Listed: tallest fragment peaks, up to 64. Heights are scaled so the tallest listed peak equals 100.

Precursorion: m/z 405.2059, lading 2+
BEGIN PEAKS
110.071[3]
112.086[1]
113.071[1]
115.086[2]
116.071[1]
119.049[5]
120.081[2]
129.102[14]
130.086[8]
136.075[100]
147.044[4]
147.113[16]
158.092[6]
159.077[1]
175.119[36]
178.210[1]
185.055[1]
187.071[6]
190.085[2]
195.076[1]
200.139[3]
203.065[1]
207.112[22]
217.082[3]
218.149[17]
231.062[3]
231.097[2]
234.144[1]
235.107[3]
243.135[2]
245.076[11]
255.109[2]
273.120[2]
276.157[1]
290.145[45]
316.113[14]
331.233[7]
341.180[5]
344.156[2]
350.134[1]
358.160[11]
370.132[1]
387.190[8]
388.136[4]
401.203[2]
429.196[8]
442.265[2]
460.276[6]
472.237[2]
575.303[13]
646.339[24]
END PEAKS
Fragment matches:
147.113: y1 +K
218.149: y2 +A
331.233: y3 +L
460.276: y4 +E
575.303: y5 +D
646.339: y6 +A
235.107: b2 +YA
350.134: b3 +D
129.102: y1-H2O
130.086: y1-NH3
200.139: y2-H2O
442.265: y4-H2O
207.112: a2
159.077: int AD-CO
187.071: int AD
217.082: int DE-CO
243.135: int EL
245.076: int DE
316.113: int ADE
358.160: int DEL
429.196: int ADEL
136.075: imm(Y)
ID: YADELAK (99%)
Chemical formula: C36H56N8O13 | Intensity explained: 66% | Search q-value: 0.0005 | Residues whose order the peaks leave open: none

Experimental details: The sample was digested using trypsin. These spectra were measured on Orbitrap Fusion Lumos.